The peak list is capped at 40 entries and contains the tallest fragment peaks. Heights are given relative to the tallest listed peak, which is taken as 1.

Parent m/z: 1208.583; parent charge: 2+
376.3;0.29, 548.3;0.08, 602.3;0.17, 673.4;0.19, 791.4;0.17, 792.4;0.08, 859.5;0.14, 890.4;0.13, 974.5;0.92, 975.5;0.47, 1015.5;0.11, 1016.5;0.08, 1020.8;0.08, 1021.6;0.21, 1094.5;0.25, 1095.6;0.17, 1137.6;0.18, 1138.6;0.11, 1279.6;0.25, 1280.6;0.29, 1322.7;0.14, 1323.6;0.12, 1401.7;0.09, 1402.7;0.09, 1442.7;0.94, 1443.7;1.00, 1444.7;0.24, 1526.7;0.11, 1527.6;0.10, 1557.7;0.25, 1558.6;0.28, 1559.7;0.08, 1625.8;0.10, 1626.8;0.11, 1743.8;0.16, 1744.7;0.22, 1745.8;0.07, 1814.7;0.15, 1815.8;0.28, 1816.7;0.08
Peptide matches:
#1 [+304.2071]-APEAWDYGQGFVNEEMIR 99%
Mods: a TMTpro tag on the N-terminus
Theoretical neutral mass: 2415.1490 Da
Matched intensity: 79%
Cleavages seen: 10 of 17
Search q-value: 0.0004
Protein match: NADH-cytochrome b5 reductase 3 (CYB5R3, P00387)
Assigned peaks:
376.3;0.29 <b(1)>, 548.3;0.08 <y(4)>, 602.3;0.17 <b(3)>, 673.4;0.19 <b(4)>, 791.4;0.17 <y(6)>, 792.4;0.08 <y(6) 13C>, 859.5;0.14 <b(5)>, 890.4;0.13 <y(7)>, 974.5;0.92 <b(6)>, 975.5;0.47 <b(6) 13C>, 1015.5;0.11 <unknown>, 1016.5;0.08 <unknown>, 1020.8;0.08 <y(17) 2+>, 1021.6;0.21 <unknown>, 1094.5;0.25 <y(9)>, 1095.6;0.17 <y(9) 13C>, 1137.6;0.18 <b(7)>, 1138.6;0.11 <b(7) 13C>, 1279.6;0.25 <y(11)>, 1280.6;0.29 <unknown>, 1322.7;0.14 <b(9)>, 1323.6;0.12 <b(9) 13C>, 1401.7;0.09 <unknown>, 1402.7;0.09 <unknown>, 1442.7;0.94 <y(12)>, 1443.7;1.00 <y(12) 13C>, 1444.7;0.24 <unknown>, 1526.7;0.11 <b(11)>, 1527.6;0.10 <b(11) 13C>, 1557.7;0.25 <y(13)>, 1558.6;0.28 <y(13) 13C>, 1559.7;0.08 <unknown>, 1625.8;0.10 <b(12)>, 1626.8;0.11 <b(12) 13C>, 1743.8;0.16 <y(14)>, 1744.7;0.22 <unknown>, 1745.8;0.07 <unknown>, 1814.7;0.15 <y(15)>, 1815.8;0.28 <unknown>, 1816.7;0.08 <unknown>

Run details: Species of origin: Homo sapiens. Experimental condition: material: retina (macular punch inferior to fovea); mixed in multiplex: post-mortem interval 12 h and 18 h, 7 donors; fraction: high pH fraction 22% acetonitrile. enzyme=trypsin. For these measurements the instrument was Orbitrap Eclipse and fragmentation was done by CID. Fragment masses are of low resolution, good to about 0.5 m/z.